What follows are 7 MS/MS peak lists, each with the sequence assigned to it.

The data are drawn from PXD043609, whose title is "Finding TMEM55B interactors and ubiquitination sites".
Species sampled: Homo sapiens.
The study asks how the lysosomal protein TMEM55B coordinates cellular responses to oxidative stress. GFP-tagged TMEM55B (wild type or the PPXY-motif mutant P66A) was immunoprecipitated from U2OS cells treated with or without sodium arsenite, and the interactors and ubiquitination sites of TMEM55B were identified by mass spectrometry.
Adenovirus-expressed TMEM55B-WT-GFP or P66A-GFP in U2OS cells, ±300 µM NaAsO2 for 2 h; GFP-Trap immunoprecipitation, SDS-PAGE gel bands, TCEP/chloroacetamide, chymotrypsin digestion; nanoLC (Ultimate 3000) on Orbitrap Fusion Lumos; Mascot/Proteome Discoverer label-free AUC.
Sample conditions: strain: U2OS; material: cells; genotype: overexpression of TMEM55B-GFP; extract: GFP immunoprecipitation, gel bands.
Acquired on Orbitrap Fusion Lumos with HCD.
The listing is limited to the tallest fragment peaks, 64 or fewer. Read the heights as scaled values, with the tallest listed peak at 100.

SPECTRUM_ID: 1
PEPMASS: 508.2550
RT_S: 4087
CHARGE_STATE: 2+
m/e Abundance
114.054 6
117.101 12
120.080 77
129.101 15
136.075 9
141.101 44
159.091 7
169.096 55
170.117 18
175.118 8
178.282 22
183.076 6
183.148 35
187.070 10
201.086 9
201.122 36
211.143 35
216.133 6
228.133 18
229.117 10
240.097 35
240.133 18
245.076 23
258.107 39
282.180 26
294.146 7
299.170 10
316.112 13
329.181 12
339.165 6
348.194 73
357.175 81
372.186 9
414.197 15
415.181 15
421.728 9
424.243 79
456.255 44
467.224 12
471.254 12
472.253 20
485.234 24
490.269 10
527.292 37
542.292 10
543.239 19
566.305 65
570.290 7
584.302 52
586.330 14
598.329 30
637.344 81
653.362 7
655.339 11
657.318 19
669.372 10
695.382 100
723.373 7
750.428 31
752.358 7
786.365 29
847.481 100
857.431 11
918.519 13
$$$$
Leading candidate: [Acetyl]-MFPAAPSPR
Match probability: 99%
Explained intensity: 23%
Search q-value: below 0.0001
Species: Homo sapiens
Order not shown by the fragments: P6-P8
Peak identities:
120.080  imm. F
175.118  y1
240.133  int PAA
348.194  y7(2+)
421.728  y8(2+)
456.255  y4
527.292  y5
598.329  y6
695.382  y7

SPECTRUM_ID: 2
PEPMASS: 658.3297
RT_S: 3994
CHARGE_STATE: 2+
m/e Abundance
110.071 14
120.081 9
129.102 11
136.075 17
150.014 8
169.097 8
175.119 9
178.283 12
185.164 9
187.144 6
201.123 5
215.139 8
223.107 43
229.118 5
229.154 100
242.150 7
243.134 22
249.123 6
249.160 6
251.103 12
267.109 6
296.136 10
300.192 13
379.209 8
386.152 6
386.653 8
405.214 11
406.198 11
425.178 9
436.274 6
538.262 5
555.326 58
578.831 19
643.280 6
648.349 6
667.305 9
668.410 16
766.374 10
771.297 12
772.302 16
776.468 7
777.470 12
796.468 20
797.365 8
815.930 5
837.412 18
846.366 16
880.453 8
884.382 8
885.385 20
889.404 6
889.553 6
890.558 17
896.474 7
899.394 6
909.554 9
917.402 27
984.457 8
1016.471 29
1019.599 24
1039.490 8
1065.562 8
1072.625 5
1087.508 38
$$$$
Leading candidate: SYTDELHAVAPL
Match probability: 90%
Explained intensity: 39%
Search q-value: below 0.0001
Species: Homo sapiens
Order not shown by the fragments: S1-Y2, T3-H7, P11-L12
Peak identities:
110.071  imm. H
136.075  imm. Y
223.107  a2
229.154  y2
242.150  int AVA
251.103  b2
300.192  y3
379.209  int HAVA
846.366  b7
889.404  a8
899.394  b8-18
917.402  b8
1016.471  b9
1065.562  y10
1087.508  b10

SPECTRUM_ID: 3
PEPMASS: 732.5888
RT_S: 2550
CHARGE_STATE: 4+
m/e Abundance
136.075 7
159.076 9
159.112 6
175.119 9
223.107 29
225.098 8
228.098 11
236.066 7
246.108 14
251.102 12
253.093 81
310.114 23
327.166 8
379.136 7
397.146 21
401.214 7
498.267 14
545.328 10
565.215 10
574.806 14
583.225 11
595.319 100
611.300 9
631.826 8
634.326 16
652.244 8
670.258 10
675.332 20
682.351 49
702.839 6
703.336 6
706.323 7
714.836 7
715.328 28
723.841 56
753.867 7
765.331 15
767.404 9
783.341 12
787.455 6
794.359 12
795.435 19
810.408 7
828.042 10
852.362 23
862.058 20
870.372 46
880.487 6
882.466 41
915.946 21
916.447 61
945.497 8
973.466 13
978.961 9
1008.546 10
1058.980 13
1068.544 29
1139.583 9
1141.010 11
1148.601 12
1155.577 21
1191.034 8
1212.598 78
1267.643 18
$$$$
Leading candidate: TGSVTTTYC[Carbamidomethyl]C[Carbamidomethyl]NQDHC[Carbamidomethyl]NKIELPTTVK
Match probability: 90%
Explained intensity: 10%
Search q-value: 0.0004
Species: Homo sapiens
Order not shown by the fragments: T1-G2, V4-T5, T7-Y8, C10-I18, E19-L20, P21-K25
Peak identities:
136.075  imm. Y
159.076  b2
228.098  b3-18
246.108  b3
327.166  b4-18
545.328  y5
706.323  y17(3+)
787.455  y7
794.359  y19(3+)
828.042  y20(3+)
978.961  y16(2+)
1058.980  y17(2+)
1191.034  y19(2+)

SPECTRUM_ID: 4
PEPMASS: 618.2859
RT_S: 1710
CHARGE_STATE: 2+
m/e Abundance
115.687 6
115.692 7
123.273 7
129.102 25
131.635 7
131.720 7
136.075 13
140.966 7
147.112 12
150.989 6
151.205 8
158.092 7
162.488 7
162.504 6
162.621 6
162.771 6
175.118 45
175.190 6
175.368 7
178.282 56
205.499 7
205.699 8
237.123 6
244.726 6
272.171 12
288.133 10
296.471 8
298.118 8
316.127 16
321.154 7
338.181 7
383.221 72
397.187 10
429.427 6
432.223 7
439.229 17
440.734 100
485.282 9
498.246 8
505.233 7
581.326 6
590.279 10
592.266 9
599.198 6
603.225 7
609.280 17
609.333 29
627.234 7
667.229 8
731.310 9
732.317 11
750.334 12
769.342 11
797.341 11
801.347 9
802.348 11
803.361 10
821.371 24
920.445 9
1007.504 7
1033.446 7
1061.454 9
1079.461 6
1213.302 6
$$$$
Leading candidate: [Gln->pyro-Glu]-QEDDRGITYR
Match probability: 99%
Explained intensity: 45%
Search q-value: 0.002
Species: Homo sapiens
Order not shown by the fragments: Q1-E2, G6-I7
Peak identities:
136.075  imm. Y
158.092  y1-17
175.118  y1
321.154  y2-17
338.181  y2
383.221  y6(2+)
432.223  y7-17(2+)
439.229  y3
440.734  y7(2+)
498.246  y8(2+)
609.280  parent-18(2+)
609.333  y5
627.234  b5
667.229  b6-17
769.342  a7
797.341  b7
1061.454  b9

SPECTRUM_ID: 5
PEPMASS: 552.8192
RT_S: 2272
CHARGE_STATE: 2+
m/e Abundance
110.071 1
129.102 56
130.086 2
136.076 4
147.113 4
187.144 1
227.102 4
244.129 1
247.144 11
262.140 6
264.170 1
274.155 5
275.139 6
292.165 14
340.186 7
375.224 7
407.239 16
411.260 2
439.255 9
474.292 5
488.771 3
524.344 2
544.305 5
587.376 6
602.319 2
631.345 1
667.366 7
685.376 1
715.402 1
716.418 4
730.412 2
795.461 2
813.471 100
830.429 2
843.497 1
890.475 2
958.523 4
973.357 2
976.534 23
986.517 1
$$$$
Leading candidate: KYPELVLDK
Match probability: 99%
Explained intensity: 91%
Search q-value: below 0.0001
Order not shown by the fragments: none
Peak identities:
129.102  y1-18
130.086  y1-17
136.076  imm. Y
147.113  y1
227.102  int PE
244.129  y2-18
262.140  y2
264.170  a2
274.155  b2-18
275.139  b2-17
292.165  b2
340.186  int PEL
375.224  y3
407.239  y7(2+)
439.255  int PELV
474.292  y4
488.771  y8(2+)
544.305  parent-17(2+)
587.376  y5
631.345  b5
667.366  int PELVLD
716.418  y6
730.412  b6
795.461  y7-18
813.471  y7
843.497  b7
958.523  b8
976.534  y8

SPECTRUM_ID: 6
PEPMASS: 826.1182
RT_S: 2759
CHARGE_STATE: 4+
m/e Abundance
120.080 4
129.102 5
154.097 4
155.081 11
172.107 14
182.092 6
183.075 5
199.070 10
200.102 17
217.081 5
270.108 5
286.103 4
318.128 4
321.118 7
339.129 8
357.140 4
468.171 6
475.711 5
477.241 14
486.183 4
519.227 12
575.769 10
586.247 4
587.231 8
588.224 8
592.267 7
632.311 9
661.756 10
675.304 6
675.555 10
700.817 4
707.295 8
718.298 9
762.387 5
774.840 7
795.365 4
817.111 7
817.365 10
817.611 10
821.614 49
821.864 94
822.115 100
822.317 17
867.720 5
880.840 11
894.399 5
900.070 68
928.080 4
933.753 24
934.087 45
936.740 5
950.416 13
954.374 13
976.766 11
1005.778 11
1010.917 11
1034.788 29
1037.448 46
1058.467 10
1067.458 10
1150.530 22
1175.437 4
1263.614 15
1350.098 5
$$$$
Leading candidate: QASSETPGC[Carbamidomethyl]TDRGNSDDFILISKDDDGSSAR
Match probability: 99%
Explained intensity: 85%
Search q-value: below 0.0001
Species: Homo sapiens
Order not shown by the fragments: G8-C9, T10-D17, F18-I19, G27-R31
Peak identities:
120.080  imm. F
155.081  int PG
172.107  a2
182.092  b2-18
183.075  b2-17
199.070  int SE-18
200.102  b2
217.081  int SE
270.108  b3-17
318.128  int SET
357.140  b4-17
475.711  y9(2+)
477.241  y5
486.183  b5-17
519.227  y10(2+)
575.769  y11(2+)
586.247  b6-18
587.231  b6-17
592.267  y6
632.311  y12(2+)
707.295  y7
762.387  y14(2+)
795.365  y22(3+)
821.614  parent-18(4+)
821.864  parent-17(4+)
822.115  parent-17(4+) isotope
822.317  y8
867.720  y24(3+)
880.840  b17-18(2+)
900.070  y25(3+)
933.753  y26(3+)
934.087  y26(3+) isotope
950.416  y9
954.374  b18-18(2+)
976.766  y27(3+)
1005.778  y28(3+)
1010.917  b19-18(2+)
1034.788  y29(3+)
1037.448  y10
1058.467  y30(3+)
1067.458  b20-18(2+)
1150.530  y11
1263.614  y12

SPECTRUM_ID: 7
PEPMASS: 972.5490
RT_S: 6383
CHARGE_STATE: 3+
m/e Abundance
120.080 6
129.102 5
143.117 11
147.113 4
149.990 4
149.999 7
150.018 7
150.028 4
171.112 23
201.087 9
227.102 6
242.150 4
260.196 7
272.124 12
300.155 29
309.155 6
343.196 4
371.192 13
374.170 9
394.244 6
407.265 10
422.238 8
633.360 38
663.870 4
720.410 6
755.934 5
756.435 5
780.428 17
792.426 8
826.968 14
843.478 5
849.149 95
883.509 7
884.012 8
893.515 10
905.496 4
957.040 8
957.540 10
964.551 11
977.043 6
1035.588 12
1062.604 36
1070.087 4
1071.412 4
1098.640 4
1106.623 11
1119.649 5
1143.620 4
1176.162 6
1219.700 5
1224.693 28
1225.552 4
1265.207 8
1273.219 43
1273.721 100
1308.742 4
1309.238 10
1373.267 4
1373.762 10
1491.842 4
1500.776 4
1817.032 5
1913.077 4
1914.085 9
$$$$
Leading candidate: VAEAPPNLPLPVRNPMLAAALFPEFLK
Match probability: 99%
Explained intensity: 69%
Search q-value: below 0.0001
Species: Homo sapiens
Order not shown by the fragments: V1-A2, N7-L8, P9-L10, P11-M16, P23-E24
Peak identities:
120.080  imm. F
129.102  y1-18
143.117  a2
147.113  y1
171.112  b2
201.087  int AE
227.102  int PE
260.196  y2
272.124  int AEA
300.155  b3
309.155  int PPN
343.196  a4
371.192  b4
374.170  int FPE
407.265  y3
422.238  int PPNL
633.360  y5
780.428  y6
792.426  b8
893.515  y7
905.496  b17(2+)
957.540  y17(2+)
964.551  y8
1035.588  y9
1062.604  y19(2+)
1106.623  y10
1176.162  y21(2+)
1219.700  y11
1224.693  y22(2+)
1273.219  y23(2+)
1273.721  y23(2+) isotope
1308.742  y24(2+)
1309.238  y24(2+) isotope
1373.267  y25(2+)
1373.762  y25(2+) isotope
1914.085  y17